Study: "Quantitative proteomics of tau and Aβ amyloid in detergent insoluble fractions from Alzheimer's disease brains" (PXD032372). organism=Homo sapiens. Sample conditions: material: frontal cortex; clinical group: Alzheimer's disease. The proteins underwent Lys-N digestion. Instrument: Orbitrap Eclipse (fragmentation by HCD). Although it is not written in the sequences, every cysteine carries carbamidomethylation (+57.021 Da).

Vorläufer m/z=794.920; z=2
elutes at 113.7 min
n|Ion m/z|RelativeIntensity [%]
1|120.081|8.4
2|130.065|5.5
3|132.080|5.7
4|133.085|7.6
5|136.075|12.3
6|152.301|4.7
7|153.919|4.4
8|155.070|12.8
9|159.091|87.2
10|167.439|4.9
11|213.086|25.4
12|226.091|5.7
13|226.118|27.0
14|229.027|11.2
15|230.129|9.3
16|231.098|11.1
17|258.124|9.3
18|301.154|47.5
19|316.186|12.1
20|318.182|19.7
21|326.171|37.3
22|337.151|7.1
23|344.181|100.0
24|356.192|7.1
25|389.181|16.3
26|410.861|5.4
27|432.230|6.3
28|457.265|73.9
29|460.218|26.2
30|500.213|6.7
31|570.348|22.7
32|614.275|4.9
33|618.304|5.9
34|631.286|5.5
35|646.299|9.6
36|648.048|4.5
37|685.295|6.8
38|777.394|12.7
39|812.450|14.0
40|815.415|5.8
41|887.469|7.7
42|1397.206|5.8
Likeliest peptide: [Acetyl]-STLLINQPQYAWL
Match confidence: confident
Alternatives: n/a
Formula: C75H113N17O21; Protein match: Alpha-aminoadipic semialdehyde dehydrogenase (ALDH7A1, P49419); Neutral mass: 1587.825 Da; Order not fixed by the main ion series: S1-T2, N6-Q7, P8-A11, W12-L13
Labelled peaks:
y2	318.182
y6	777.394
b2	231.098
b3	344.181
b4	457.265
b5	570.348
b7	812.450
b2-18	213.086
b3-18	326.171
a3	316.186
internal QP	226.118
internal AW-28	230.129
internal AW	258.124
internal INQ	356.192
internal PQY	389.181
internal PQYA	460.218
internal PQYAW	646.299
imm. Y	136.075
imm. W	159.091